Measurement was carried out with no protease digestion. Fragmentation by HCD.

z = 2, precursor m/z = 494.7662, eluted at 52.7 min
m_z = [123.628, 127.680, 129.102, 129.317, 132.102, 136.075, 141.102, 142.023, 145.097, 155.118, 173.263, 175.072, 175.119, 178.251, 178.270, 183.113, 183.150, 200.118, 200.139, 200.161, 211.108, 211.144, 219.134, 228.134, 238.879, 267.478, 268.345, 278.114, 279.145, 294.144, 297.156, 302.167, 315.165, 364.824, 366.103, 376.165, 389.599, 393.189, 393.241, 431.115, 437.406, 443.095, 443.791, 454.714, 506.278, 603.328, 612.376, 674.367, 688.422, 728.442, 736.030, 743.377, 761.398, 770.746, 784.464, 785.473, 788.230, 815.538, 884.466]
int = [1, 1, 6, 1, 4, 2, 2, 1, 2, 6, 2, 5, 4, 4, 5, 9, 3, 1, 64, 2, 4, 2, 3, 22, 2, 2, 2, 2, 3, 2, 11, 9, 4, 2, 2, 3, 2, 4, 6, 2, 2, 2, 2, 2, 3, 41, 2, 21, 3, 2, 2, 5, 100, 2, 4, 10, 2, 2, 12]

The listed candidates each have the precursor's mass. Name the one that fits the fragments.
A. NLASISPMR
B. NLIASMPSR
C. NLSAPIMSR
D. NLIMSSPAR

C = NLSAPIMSR. In terms of matched b and y ions, the counts are 5 for A, 3 for B, 9 for C and 4 for D.

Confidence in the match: 0.99
Peak labels: y1 at 175.119, y3 at 393.189, y4 at 506.278, y5 at 603.328, y5^2 at 302.167, y6 at 674.367, y7 at 761.398, b2 at 228.134, b3 at 315.165, y3-17 at 376.165, b2-17 at 211.108, b3-18 at 297.156, a2 at 200.139, internal PI-28 at 183.150, internal PI at 211.144